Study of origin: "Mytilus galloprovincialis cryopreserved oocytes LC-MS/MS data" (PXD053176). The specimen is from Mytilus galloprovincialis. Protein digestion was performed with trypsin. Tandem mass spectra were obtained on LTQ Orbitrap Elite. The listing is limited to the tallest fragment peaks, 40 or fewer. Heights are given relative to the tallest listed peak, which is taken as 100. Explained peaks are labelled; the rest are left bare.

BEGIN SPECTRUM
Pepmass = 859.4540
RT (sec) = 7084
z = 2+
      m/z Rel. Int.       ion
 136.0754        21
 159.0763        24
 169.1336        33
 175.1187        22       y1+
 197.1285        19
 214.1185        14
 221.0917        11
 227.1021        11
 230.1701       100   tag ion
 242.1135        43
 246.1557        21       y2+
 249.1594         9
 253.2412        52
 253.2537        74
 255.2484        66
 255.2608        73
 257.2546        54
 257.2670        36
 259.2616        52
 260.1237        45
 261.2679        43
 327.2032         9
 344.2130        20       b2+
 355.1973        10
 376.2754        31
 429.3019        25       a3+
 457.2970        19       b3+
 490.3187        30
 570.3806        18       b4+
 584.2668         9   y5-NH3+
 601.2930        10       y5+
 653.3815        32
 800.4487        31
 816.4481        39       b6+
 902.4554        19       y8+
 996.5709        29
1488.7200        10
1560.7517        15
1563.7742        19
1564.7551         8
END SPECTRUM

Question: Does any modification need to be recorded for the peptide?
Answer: Yes. Mods: a TMT 6/10/11-plex tag on the N-terminus.

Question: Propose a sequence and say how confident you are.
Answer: (+229.16)-GGIIMDVTTPEEAR (99%)